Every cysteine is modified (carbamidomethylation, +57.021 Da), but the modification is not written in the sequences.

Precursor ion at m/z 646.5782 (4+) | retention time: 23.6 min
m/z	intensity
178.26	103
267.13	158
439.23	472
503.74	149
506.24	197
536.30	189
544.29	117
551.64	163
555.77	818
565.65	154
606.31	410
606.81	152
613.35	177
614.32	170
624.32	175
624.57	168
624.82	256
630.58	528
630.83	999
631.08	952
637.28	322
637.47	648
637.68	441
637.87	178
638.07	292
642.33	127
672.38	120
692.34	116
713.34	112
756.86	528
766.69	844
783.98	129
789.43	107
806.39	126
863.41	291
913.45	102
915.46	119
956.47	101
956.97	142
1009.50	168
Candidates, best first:
* RSVNSKSVNVSFGSKANEERVM[+15.9949]AA, probability 0.90
PTMs: oxidation on M22 | Calculated mass: 2582.2871 Da | Mass error: -1.3 ppm | Backbone bonds with an ion: 8 of 23 | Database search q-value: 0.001 | Protein: Geranylgeranyl diphosphate reductase, chloroplastic (CHLRE_01g050950v5, A8HNE8) | Position in protein: 481-504 | Taxon: Chlamydomonas reinhardtii | Observed mass: 2582.284 Da | Order taken from the database: R1-S5, S7-V8, F12-K15, A16-E18, E19-A24
Fragment ions: 503.74 (y9^2+); 536.30 (b10^2+); 544.29 (b5); 630.58 (precursor-CH4SO^4+); 630.83 (precursor-CH4SO^4+ isotope); 631.08 (precursor-CH4SO^4+ 2nd isotope); 642.33 (precursor-NH3^4+); 672.38 (b6); 692.34 (y6); 713.34 (y13^2+); 756.86 (y14^2+); 789.43 (b15^2+); 806.39 (y15^2+); 863.41 (y16^2+); 956.47 (y18^2+); 956.97 (y18^2+ isotope)

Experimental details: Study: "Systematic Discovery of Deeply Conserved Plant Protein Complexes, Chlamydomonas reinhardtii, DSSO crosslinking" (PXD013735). Organism of origin: Chlamydomonas reinhardtii. Experimental condition: run type: fraction series; strain: UTEX 90; material: whole-cell native extract; treatment: DSSO crosslinking (0.5 mM, 1 hour); extract: size exclusion chromatography fraction of native extract; fraction: SEC fraction 15. Protease: chymotrypsin. The peptide ions were fragmented by CID; the mass spectrometer was Orbitrap Fusion Lumos.